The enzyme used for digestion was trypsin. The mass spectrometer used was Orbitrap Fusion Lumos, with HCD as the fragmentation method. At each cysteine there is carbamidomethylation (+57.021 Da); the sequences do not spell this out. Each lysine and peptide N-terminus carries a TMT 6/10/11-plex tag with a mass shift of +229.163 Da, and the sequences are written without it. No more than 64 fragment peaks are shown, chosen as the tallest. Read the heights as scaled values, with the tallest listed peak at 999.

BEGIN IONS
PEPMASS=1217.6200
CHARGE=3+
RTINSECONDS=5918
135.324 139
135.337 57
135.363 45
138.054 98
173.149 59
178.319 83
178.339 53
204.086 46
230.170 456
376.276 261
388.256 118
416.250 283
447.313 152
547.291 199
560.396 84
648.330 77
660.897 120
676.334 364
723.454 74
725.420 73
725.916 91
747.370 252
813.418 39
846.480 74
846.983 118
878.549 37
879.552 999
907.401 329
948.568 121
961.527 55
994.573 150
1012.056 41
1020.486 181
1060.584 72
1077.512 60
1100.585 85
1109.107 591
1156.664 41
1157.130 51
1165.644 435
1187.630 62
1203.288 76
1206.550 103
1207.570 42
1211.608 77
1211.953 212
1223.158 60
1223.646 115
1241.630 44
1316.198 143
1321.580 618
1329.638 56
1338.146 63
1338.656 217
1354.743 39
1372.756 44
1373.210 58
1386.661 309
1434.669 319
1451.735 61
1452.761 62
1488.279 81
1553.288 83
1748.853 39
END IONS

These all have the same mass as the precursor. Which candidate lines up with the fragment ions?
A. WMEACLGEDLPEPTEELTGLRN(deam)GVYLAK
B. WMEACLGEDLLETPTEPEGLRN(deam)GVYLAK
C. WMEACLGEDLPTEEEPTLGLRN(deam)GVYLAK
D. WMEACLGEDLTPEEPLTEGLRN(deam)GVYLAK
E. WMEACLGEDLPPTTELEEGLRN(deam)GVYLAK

(E)
Ion types: b and y; matched: 26 for A, 26 for B, 26 for C, 26 for D and 29 for E.

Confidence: 99%
What each peak is: 879.552 (y6); 1321.580 (b9); 1109.107 (y18(2+)); 230.170 (whole tag); 1165.644 (y19(2+)); 676.334 (b3); 907.401 (b5); 1434.669 (b10); 1386.661 (b22(2+)); 416.250 (b1); 376.276 (y1); 747.370 (b4); 1211.953 (prec-NH3(3+)); 547.291 (b2); 1020.486 (b6); 447.313 (y2); 994.573 (y7); 1316.198 (y22(2+)); 660.897 (y10(2+)); 846.983 (y13(2+) iso1); 388.256 (a1); 1206.550 (b8); 725.916 (y11(2+) iso1); 1100.585 (y18-NH3(2+)); 560.396 (y3); 1488.279 (y25(2+)); 1211.608 (prec-H2O(3+)); 846.480 (y13(2+)); 723.454 (y4); 725.420 (y11(2+)); 1060.584 (y17(2+)); 1452.761 (y24(2+)); 1223.158 (y20(2+)); 1077.512 (b7); 961.527 (y15(2+)); 1157.130 (y19-NH3(2+)); 1012.056 (y16(2+))